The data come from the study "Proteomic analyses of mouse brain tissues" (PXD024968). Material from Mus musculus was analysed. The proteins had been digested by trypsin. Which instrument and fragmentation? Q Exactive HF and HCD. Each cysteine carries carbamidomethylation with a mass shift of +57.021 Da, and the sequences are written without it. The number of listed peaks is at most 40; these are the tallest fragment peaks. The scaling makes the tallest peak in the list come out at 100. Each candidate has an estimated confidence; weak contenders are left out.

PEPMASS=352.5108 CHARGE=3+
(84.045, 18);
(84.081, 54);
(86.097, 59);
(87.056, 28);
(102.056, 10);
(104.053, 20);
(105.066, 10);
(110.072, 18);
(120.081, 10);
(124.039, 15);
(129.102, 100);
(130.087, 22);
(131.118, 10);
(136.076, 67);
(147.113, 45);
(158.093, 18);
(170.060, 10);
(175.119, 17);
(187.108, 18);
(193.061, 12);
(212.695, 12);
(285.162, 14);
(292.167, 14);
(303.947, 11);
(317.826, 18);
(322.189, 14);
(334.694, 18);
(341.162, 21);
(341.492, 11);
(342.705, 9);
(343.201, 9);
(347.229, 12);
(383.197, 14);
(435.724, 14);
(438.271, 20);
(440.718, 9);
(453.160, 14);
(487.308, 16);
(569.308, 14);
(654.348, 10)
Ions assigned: 147.11 [y1]; 438.27 [y3]; 569.31 [y4]; 285.16 [y4^2]; 334.69 [y5^2]; 435.72 [y7^2]; 129.10 [y1-18]; 130.09 [y1-17]; 87.06 [a1]; 158.09 [a2]; 84.08 [imm(K-17)]; 104.05 [imm(M)]; 136.08 [imm(Y)]
Proposed sequence: NASDVMYKK
Assignment confidence: near certain
Modifications: none; Molecular formula: C45H74N12O15S; Theoretical neutral mass: 1054.5117 Da; Precursor error: -1.1 ppm; Intensity explained: 52%; Cleavages seen: 5 of 8; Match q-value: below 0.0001; Source protein: Nebulin (Neb, A0A571BF58); Neutral mass: 1054.511 Da; Order not shown by the fragments: N1-A2, S3-D4, Y7-K8